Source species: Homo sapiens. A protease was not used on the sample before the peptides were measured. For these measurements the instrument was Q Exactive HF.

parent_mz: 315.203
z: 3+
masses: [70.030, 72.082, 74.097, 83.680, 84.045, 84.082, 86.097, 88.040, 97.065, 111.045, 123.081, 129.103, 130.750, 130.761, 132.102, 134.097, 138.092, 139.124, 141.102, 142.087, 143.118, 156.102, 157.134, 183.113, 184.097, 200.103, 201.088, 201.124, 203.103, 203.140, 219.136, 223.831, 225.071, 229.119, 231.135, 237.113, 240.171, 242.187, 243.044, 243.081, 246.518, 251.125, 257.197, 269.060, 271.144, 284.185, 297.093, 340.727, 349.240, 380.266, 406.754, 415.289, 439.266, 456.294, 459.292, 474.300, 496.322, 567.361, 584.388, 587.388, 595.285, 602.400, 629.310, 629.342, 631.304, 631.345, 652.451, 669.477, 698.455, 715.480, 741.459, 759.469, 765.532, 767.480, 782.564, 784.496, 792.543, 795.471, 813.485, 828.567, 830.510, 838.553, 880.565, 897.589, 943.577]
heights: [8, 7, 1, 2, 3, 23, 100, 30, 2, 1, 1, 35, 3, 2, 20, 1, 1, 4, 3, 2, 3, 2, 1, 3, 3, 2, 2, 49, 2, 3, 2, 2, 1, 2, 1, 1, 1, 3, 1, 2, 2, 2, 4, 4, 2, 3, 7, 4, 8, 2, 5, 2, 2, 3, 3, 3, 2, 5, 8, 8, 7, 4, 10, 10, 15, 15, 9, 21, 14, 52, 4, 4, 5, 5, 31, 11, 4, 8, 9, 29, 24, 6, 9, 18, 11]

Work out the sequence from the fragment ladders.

For the precursor at m/z 315.203 in charge state 3+, the neutral mass is 942.587 Da.

The y series is read from the C-terminus and starts from water plus a proton (19.018):
y1 132.102: +113.084 = L/I
y2 203.140: +71.038 = A
y4 459.292: +256.152 = a gap that could be K + Q
y5 587.388: +128.096 = K
y6 715.480: +128.092 = K
y7 828.567: +113.087 = L/I
Difference between MH+ and the last y ion: 115.03 = D

b fragments, read from the N-terminus, starting with one proton (1.007):
b2 229.119: +228.112 = a gap that could be D + L/I, or E + V, or M + P
b 741.459: +512.340 = unidentified residues
Step from the final b ion to the whole peptide (MH+ - H2O): 184.12 = a gap that could be A + L/I

The steps fix DLKK{256.152}AL, where a mass stands for residues that they leave open. Read L as L or I.

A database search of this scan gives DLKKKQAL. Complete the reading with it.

Gap 256.152 -> KQ (256.154)
Its calculated mass is 942.586 Da, and the precursor gives 942.587.

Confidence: very high
Peak assignments: 84.05 -> imm Q-17 | 84.08 -> imm K-17 | 86.10 -> imm L/I | 88.04 -> a1 | 132.10 -> y1 | 200.10 -> internal QA | 201.12 -> a2 | 203.14 -> y2 | 229.12 -> b2 | 242.19 -> internal LK | 257.20 -> internal KK | 406.75 -> b7(2+) | 456.29 -> internal KKQA | 459.29 -> y4 | 587.39 -> y5 | 698.46 -> y6-17 | 715.48 -> y6 | 741.46 -> b6 | 795.47 -> b7-17 | 828.57 -> y7